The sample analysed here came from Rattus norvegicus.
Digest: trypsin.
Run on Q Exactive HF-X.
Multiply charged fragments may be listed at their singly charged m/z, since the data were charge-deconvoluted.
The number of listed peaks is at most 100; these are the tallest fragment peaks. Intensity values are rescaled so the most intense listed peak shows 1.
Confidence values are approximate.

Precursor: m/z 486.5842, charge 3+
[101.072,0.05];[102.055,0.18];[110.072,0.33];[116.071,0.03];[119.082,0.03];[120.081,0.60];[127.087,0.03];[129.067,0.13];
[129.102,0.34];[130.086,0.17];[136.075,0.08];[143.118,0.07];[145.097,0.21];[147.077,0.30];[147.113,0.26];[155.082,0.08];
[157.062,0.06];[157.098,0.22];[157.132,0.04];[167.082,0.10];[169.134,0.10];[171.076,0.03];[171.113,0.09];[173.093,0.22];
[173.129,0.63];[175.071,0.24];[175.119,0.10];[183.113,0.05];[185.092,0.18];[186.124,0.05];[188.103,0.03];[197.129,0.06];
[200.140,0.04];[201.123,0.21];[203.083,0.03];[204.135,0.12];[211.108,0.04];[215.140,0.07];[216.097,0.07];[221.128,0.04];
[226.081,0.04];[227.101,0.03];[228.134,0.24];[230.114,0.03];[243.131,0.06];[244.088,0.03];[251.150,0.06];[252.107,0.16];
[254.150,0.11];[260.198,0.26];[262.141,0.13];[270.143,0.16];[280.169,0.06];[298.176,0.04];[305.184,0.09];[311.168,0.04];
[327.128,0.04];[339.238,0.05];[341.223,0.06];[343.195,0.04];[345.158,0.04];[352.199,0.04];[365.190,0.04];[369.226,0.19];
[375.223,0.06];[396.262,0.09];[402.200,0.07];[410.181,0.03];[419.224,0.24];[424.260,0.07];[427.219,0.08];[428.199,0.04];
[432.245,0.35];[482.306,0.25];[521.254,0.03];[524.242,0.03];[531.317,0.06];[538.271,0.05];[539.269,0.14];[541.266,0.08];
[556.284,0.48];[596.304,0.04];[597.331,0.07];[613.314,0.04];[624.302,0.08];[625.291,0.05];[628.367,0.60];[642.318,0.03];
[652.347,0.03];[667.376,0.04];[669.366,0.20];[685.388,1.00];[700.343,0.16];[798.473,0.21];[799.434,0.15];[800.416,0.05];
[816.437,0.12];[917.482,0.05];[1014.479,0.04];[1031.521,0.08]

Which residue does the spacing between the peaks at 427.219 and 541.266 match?
For a gap of 114.047, the match is asparagine (N), with residue mass 114.043.

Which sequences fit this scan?
1. PSLENTFIHNTGK (confidence 99%)

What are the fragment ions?
102.055 (immonium E) | 110.072 (immonium H) | 120.081 (immonium F) | 129.102 (y1-H2O) | 130.086 (y1-NH3) | 147.113 (y1) | 157.098 (a2) | 167.082 (b2-H2O) | 185.092 (b2) | 186.124 (y2-H2O) | 204.135 (y2) | 280.169 (b3-H2O) | 298.176 (b3) | 305.184 (y3) | 402.200 (y4-NH3) | 410.181 (HNTG internal) | 419.224 (y4) | 427.219 (b4) | 524.242 (b5-NH3) | 538.271 (y5-H2O) | 541.266 (b5) | 556.284 (y5) | 624.302 (b6-H2O) | 652.347 (y6-NH3) | 669.366 (y6) | 816.437 (y7) | 917.482 (y8) | 1031.521 (y9)

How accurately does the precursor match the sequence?
Using the theoretical m/z of 486.5843, one obtains an error of -0.2 ppm.